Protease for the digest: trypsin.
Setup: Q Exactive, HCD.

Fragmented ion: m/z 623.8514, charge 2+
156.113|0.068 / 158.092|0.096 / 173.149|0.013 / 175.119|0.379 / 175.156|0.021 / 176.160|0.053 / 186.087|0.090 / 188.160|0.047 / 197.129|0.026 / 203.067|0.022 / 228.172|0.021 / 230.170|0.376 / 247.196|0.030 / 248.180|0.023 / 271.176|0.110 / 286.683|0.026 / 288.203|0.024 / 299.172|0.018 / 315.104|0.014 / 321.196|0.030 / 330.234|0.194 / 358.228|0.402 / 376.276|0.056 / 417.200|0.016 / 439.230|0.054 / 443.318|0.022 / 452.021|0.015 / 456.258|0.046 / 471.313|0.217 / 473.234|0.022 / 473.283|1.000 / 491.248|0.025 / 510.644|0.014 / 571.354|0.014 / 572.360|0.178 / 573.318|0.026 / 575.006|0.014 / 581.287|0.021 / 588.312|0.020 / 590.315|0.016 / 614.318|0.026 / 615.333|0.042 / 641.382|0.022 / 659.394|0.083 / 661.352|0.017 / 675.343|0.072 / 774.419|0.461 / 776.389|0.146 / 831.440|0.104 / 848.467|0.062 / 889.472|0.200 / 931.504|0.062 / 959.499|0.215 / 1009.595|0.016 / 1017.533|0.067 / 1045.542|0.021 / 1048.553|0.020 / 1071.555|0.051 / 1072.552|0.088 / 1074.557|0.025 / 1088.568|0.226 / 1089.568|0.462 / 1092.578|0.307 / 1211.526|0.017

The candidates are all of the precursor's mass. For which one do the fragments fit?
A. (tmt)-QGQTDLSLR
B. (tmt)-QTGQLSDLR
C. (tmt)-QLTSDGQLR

(tmt)-QLTSDGQLR, listed as C.

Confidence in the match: secure, 99%
Fragment assignments: 175.119: y1, 288.203: y2, 473.283: y4, 588.312: y5, 675.343: y6, 776.389: y7, 889.472: y8, 358.228: b1, 471.313: b2, 572.360: b3, 659.394: b4, 774.419: b5, 831.440: b6, 959.499: b7, 158.092: y1-NH3, 271.176: y2-NH3, 456.258: y4-NH3, 641.382: b4-H2O, 330.234: a1, 443.318: a2, 931.504: a7, 615.333: precursor-NH3(2+), 186.087: int(GQ), 203.067: int(SD), 299.172: int(GQL), 417.200: int(LTSD), 230.170: tag ion